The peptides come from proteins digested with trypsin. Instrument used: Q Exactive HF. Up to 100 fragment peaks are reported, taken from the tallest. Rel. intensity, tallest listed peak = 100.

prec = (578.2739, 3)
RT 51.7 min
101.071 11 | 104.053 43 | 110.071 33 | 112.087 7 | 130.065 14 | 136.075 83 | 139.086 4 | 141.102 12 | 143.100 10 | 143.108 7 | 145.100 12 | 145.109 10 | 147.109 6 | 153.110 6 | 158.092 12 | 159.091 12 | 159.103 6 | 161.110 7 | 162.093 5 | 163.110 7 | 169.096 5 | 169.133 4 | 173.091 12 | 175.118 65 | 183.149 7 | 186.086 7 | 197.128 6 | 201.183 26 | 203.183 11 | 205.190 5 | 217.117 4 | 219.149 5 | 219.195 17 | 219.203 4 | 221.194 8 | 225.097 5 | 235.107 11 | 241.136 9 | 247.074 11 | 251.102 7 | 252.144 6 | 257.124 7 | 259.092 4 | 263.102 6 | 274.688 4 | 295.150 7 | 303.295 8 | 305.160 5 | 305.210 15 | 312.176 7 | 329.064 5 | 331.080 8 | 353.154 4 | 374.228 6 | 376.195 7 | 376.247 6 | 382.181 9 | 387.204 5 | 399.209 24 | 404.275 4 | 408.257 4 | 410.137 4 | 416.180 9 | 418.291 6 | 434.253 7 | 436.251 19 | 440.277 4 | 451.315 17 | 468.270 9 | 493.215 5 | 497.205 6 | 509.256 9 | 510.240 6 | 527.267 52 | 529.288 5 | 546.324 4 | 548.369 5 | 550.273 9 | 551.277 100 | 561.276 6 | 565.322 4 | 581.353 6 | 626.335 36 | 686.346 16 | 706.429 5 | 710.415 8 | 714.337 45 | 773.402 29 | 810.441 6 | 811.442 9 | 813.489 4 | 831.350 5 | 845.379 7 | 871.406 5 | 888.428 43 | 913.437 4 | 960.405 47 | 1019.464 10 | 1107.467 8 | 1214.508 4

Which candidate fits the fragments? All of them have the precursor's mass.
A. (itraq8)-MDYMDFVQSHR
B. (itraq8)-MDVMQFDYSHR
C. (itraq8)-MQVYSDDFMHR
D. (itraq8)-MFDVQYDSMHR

A - (itraq8)-MDYMDFVQSHR. Per candidate, the matched b and y ions number 16 for A, 5 for B, 4 for C and 3 for D.

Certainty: 0.99
Peak labels: 551.28 -> b2, 136.08 -> Imm-Y, 175.12 -> y1, 527.27 -> y4, 960.41 -> b5, 714.34 -> b3, 888.43 -> y7, 104.05 -> Imm-M, 626.34 -> y5, 110.07 -> Imm-H, 773.40 -> y6, 399.21 -> y3, 436.25 -> b1, 686.35 -> a3, 305.21 -> whole tag, 158.09 -> y1-NH3, 101.07 -> Imm-Q, 235.11 -> internal-DF-CO, 247.07 -> internal-MD, 1019.46 -> y8, 382.18 -> y3-NH3, 509.26 -> y4-H2O, 1107.47 -> b6, 312.18 -> y2, 112.09 -> Imm-R-NH3, 295.15 -> y2-NH3, 845.38 -> b4, 263.10 -> internal-DF, 510.24 -> y8²⁺, 225.10 -> internal-SH, 387.20 -> y6²⁺, 871.41 -> y7-NH3, 305.16 -> y5-NH3²⁺, 410.14 -> internal-DYM, 408.26 -> a1, 353.15 -> internal-QSH